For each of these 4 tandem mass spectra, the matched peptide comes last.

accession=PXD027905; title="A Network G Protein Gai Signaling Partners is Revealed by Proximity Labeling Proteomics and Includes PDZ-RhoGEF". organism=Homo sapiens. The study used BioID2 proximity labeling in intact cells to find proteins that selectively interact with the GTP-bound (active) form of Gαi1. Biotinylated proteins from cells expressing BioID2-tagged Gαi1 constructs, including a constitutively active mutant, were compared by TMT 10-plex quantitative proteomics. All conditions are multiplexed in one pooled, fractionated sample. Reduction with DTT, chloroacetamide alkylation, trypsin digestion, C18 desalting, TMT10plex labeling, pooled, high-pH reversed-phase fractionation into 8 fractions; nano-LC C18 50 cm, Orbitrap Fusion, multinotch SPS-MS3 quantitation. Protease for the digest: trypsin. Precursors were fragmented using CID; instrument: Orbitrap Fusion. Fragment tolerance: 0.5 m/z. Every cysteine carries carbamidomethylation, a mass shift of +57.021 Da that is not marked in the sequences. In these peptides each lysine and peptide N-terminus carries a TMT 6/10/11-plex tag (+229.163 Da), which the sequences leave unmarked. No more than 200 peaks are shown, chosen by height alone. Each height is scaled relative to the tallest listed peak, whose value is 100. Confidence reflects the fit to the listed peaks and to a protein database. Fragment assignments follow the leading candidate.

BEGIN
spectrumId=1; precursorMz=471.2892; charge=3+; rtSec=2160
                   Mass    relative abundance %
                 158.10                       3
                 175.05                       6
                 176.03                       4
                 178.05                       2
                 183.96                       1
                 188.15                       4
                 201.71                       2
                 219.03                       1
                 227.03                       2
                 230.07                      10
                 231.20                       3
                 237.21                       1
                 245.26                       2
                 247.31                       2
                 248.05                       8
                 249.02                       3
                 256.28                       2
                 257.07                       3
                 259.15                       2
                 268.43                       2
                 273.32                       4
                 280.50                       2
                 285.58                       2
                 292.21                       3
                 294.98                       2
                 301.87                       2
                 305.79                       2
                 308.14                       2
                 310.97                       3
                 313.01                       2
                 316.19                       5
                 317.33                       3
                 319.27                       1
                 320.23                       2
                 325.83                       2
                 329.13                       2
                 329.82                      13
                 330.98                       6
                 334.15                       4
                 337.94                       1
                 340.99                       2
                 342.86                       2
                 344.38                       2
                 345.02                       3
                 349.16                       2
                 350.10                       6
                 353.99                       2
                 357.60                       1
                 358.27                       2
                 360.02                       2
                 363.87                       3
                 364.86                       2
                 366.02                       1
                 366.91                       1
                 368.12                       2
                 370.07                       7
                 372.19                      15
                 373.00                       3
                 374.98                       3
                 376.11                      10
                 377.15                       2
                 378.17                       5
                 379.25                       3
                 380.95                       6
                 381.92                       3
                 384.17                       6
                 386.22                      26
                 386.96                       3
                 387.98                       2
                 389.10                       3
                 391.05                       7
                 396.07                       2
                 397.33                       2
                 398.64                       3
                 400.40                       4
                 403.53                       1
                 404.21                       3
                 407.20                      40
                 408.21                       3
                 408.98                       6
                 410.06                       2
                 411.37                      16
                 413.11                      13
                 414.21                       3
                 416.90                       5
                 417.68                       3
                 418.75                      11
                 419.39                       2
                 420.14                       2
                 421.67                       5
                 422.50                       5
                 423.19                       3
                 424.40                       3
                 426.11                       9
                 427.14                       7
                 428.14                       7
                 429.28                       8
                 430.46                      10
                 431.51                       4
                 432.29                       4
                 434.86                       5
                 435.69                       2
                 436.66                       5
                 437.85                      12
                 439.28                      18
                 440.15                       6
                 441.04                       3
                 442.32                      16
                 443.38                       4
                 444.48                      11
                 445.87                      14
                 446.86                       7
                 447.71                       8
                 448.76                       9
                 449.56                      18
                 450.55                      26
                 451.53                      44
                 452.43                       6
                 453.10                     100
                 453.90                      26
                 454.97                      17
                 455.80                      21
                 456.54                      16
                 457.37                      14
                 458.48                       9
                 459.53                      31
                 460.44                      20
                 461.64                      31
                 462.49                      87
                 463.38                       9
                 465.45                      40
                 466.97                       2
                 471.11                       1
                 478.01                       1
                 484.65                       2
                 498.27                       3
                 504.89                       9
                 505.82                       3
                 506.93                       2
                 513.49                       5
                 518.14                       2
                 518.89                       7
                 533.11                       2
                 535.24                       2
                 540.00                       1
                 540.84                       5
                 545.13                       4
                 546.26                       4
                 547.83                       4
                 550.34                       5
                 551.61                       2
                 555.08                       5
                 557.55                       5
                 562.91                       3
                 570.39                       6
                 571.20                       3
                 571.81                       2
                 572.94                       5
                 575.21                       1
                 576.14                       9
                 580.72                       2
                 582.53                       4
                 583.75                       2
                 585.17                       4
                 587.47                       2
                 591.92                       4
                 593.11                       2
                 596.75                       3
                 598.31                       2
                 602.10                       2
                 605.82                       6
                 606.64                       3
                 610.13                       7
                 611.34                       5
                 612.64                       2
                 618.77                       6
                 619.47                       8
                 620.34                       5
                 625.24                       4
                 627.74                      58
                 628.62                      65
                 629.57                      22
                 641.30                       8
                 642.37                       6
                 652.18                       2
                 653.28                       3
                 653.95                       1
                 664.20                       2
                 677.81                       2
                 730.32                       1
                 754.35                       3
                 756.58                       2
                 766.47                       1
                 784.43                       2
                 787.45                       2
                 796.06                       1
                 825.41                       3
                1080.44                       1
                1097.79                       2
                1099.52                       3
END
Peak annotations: 175.05 -> y1, 376.11 -> y4, 641.30 -> y7, 329.82 -> b2 2+, 386.22 -> b3 2+, 450.55 -> b5 2+, 576.14 -> b8 2+, 619.47 -> b9 2+, 465.45 -> precursor-H2O 3+, 377.15 -> y4 M+1
Likeliest peptide: KALAGHGGSR
Match probability: 90%
Bonds covered: 6 of 9; From protein: Neurofibromin (NF1, P21359); Position in protein: 305-314; Species: Homo sapiens; Order taken from the database: K1-A2, A4-G5

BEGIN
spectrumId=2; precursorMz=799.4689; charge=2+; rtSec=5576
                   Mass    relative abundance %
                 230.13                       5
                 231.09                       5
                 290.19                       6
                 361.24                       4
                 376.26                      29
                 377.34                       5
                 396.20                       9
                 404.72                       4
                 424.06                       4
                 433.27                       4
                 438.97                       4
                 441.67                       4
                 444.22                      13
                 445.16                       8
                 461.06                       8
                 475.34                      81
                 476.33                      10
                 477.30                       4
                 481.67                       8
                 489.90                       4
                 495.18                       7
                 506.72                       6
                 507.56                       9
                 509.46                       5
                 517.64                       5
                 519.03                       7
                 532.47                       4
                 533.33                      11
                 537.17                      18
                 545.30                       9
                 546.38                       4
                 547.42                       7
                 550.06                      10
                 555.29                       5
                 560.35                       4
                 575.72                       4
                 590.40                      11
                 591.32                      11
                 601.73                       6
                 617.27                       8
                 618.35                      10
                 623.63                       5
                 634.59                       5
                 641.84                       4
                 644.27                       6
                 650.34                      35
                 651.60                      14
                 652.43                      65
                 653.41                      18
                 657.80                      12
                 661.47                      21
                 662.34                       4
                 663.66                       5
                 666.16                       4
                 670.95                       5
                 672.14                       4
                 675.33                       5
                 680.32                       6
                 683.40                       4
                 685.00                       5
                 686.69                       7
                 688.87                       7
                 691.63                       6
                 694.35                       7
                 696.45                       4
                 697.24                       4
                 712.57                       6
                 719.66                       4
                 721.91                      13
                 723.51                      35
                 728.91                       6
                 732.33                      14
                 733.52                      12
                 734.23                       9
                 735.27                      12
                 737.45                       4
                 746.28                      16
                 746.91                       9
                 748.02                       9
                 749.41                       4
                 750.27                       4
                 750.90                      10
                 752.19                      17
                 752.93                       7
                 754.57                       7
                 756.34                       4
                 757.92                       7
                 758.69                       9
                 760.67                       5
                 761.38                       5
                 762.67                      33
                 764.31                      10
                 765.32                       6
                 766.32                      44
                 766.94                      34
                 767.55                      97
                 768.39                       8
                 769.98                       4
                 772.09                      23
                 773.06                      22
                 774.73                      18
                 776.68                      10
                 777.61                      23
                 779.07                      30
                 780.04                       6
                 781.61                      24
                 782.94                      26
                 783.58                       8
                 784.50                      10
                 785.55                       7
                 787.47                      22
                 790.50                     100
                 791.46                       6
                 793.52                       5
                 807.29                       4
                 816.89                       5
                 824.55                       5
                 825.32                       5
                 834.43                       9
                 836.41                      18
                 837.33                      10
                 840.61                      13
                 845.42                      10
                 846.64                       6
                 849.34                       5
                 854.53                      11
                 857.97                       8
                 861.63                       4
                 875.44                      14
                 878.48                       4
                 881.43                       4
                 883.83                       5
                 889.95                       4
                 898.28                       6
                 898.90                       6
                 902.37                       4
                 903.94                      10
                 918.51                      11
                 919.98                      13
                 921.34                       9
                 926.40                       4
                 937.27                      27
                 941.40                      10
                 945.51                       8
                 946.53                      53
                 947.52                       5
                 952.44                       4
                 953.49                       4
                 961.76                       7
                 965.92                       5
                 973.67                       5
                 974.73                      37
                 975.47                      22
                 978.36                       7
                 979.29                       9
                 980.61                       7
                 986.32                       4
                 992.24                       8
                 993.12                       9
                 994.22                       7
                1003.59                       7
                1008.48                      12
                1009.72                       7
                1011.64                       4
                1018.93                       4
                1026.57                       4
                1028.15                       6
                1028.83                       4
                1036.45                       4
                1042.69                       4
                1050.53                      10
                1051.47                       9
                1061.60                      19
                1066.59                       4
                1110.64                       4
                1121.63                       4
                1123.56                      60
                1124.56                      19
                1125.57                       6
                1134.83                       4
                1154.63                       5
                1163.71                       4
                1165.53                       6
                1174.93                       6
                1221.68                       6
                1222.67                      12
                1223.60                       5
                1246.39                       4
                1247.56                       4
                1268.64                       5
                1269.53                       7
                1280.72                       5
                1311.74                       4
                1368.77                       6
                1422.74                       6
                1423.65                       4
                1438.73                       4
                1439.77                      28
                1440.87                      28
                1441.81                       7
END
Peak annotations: 376.26 -> y1, 475.34 -> y2, 590.40 -> y3, 661.47 -> y4, 762.67 -> y5, 875.44 -> y6, 946.53 -> y7, 1061.60 -> y8, 1311.74 -> y10, 537.17 -> b3, 652.43 -> b4, 723.51 -> b5, 836.41 -> b6, 1008.48 -> b8, 1123.56 -> b9, 1222.67 -> b10, 396.20 -> a2, 790.50 -> precursor-H2O 2+, 377.34 -> y1 M+1, 476.33 -> y2 M+1, 653.41 -> b4 M+1, 662.34 -> y4 M+1, 837.33 -> b6 M+1, 947.52 -> y7 M+1, 1124.56 -> b9 M+1, 1223.60 -> b10 M+1
Likeliest peptide: GHLDALTADVK
Match probability: 99%
Bonds covered: 9 of 10; From protein: Nuclear pore complex protein Nup107 (NUP107, P57740); Position in protein: 804-814; Species: Homo sapiens; Order taken from the database: H2-L3

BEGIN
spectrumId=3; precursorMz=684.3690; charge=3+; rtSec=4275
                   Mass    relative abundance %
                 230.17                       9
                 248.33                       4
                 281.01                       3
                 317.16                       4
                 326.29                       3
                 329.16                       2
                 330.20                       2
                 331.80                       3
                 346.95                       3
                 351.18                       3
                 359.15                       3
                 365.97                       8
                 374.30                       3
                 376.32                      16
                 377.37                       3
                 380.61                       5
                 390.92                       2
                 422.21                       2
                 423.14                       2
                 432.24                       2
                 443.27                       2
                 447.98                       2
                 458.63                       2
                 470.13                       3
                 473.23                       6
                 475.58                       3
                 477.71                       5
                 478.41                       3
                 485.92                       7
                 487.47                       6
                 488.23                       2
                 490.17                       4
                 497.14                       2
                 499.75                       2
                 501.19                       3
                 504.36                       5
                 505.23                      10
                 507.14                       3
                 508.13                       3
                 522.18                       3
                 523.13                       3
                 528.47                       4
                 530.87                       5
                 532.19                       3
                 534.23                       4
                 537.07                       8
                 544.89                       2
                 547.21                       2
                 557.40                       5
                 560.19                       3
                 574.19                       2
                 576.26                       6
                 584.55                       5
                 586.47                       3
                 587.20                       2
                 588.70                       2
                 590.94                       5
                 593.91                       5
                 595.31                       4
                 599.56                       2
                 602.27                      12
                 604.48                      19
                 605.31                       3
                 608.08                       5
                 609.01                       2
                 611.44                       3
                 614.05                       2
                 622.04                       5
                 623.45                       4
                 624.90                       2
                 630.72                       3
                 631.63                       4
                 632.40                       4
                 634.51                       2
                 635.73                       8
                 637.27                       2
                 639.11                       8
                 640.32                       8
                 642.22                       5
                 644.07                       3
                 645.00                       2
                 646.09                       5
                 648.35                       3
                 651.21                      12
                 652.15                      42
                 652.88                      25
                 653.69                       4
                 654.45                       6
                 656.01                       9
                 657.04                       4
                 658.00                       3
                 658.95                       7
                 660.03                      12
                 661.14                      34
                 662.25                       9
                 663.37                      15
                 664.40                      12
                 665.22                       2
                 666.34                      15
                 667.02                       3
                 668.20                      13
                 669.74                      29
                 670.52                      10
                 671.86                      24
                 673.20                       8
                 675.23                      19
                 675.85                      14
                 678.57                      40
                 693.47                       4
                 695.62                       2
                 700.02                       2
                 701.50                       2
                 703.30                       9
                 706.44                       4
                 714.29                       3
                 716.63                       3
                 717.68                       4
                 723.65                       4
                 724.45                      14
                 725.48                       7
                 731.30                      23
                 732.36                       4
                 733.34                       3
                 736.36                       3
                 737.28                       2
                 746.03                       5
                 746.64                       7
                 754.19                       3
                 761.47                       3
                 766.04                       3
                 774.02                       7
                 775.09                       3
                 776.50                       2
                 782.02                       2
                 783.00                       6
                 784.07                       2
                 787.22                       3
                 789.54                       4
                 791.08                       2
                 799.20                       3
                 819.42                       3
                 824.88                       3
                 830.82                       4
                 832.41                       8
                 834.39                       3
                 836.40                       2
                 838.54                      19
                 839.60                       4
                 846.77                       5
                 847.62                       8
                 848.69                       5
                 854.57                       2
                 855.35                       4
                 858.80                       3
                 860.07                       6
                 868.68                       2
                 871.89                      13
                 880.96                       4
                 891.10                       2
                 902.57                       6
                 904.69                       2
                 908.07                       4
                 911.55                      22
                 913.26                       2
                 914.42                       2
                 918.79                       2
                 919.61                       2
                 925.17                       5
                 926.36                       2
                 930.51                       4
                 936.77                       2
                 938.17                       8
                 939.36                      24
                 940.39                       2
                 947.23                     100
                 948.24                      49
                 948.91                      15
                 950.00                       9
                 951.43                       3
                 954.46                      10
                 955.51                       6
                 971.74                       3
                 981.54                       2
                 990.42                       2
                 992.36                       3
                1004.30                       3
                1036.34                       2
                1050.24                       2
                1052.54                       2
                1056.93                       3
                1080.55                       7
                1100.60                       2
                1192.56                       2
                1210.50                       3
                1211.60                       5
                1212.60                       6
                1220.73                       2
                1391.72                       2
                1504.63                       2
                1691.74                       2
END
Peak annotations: 376.32 -> y1, 505.23 -> y2, 604.48 -> y3, 661.14 -> y9 2+, 317.16 -> b1, 374.30 -> b2, 602.27 -> b4, 731.30 -> b5, 832.41 -> b6, 1080.55 -> b8, 724.45 -> b11 2+, 838.54 -> b13 2+, 954.46 -> y6-NH3, 652.15 -> y9-H2O 2+, 703.30 -> a5, 678.57 -> precursor-H2O 3+, 377.37 -> y1 M+1, 605.31 -> y3 M+1, 732.36 -> b5 M+1, 955.51 -> y6-NH3 M+1
Likeliest peptide: SGNNETFTPNRVEK
Match probability: 99%
Bonds covered: 9 of 13; From protein: Mis18-binding protein 1 (MIS18BP1, Q6P0N0); Position in protein: 142-155; Species: Homo sapiens; Order taken from the database: F7-T8, P9-R11

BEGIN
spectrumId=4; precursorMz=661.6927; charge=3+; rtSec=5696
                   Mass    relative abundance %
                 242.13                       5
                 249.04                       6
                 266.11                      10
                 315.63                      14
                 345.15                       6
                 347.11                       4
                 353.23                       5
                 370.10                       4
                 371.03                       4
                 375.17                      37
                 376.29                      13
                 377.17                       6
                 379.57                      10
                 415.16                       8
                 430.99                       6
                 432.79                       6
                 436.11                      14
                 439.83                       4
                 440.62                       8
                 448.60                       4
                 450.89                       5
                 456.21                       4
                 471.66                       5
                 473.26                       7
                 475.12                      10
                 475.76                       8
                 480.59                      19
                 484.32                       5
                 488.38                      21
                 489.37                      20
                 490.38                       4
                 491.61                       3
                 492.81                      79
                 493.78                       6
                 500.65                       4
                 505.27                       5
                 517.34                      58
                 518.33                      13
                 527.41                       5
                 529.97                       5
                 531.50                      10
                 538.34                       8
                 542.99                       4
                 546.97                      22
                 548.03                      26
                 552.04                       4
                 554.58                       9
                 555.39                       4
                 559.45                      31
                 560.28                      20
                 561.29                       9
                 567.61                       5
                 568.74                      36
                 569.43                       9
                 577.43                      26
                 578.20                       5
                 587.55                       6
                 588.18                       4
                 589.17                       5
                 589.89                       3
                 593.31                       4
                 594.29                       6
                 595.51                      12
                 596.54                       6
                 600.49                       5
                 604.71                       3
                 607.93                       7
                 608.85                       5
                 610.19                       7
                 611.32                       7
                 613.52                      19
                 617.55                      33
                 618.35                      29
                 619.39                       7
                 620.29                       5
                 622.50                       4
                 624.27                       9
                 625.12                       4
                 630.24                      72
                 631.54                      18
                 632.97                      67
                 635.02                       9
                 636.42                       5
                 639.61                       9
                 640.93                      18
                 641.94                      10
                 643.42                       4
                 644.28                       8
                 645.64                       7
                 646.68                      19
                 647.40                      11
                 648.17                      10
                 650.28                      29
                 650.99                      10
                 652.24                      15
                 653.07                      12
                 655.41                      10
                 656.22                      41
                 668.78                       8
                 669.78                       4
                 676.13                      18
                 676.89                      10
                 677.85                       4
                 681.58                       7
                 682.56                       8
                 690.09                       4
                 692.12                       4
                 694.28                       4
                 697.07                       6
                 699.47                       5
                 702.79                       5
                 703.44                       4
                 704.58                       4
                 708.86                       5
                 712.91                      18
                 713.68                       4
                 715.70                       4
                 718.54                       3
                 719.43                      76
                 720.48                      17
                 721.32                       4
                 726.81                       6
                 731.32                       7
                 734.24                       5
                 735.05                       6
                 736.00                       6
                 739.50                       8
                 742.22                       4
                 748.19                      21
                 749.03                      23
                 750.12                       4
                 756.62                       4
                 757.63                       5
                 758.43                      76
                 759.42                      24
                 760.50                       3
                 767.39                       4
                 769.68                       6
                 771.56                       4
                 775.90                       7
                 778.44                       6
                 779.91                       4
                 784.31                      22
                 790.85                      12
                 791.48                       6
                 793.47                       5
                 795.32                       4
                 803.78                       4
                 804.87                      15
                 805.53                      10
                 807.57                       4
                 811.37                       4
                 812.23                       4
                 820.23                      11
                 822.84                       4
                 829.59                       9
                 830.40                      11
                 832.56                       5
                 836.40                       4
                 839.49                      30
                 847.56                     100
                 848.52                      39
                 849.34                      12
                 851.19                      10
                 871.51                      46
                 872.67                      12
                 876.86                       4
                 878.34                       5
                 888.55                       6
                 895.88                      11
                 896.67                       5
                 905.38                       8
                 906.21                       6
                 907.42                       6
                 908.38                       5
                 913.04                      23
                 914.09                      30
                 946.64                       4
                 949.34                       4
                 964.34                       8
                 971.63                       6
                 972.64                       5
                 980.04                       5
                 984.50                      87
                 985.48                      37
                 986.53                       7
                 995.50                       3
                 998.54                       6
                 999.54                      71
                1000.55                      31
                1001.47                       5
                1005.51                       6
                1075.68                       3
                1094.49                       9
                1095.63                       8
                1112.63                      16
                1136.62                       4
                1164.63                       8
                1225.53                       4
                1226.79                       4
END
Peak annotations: 375.17 -> y3, 488.38 -> y4, 559.45 -> y5, 719.43 -> y6, 847.56 -> y7, 984.50 -> y8, 492.81 -> y8 2+, 1112.63 -> y9, 613.52 -> y10 2+, 820.23 -> y14 2+, 345.15 -> b1, 517.34 -> b3, 630.24 -> b4, 758.43 -> b5, 871.51 -> b6, 999.54 -> b7, 1136.62 -> b8, 568.74 -> b8 2+, 632.97 -> b9 2+, 712.91 -> b10 2+, 804.87 -> b12 2+, 830.40 -> y7-NH3, 739.50 -> b11-H2O 2+, 376.29 -> y3 M+1, 518.33 -> b3 M+1, 720.48 -> y6 M+1, 759.42 -> b5 M+1, 872.67 -> b6 M+1, 985.48 -> y8 M+1, 1000.55 -> b7 M+1
Likeliest peptide: DTAIQLQHQCALSLR
Match probability: 99%
Bonds covered: 11 of 14; From protein: Disks large homolog 5 (DLG5, Q8TDM6); Position in protein: 360-374; Species: Homo sapiens; Order taken from the database: T2-A3, S13-R15